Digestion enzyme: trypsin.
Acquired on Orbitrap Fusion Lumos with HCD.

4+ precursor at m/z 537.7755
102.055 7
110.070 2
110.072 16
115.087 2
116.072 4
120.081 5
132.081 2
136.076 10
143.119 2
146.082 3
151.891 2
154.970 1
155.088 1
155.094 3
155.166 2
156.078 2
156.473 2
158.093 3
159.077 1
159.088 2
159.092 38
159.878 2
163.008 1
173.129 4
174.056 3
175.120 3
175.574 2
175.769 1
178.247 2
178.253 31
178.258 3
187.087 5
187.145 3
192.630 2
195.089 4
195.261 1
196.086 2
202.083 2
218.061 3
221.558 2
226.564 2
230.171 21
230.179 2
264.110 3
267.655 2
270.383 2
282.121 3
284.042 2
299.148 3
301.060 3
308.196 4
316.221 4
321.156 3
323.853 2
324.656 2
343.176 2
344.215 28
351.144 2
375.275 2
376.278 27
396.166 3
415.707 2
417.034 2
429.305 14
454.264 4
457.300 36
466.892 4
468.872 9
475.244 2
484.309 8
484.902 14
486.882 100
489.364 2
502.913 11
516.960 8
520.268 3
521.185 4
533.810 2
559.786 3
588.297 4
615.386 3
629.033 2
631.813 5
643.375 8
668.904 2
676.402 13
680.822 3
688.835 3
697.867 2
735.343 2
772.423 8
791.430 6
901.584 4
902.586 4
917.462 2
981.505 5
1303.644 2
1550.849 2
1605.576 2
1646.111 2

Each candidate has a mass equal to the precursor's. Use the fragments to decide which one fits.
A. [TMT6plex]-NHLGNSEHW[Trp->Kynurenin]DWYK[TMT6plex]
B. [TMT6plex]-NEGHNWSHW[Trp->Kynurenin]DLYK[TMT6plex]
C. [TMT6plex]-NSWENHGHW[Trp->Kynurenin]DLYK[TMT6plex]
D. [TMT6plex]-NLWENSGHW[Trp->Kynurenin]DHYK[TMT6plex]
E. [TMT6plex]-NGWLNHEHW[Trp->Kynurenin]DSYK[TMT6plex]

Answer: D

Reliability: strong, 90%
Explained peaks:
  376.28 y1
  676.40 y3
  791.43 y4
  981.51 y5
  559.79 y6^2
  588.30 y7^2
  631.81 y8^2
  688.84 y9^2
  344.22 b1
  457.30 b2
  643.38 b3
  772.42 b4
  316.22 a1
  429.31 a2
  615.39 a3
  264.11 SGH-18 internal
  282.12 SGH internal
  396.17 NSGH internal
  102.06 imm(E)
  110.07 imm(H)
  136.08 imm(Y)
  159.09 imm(W)
  230.17 tag ion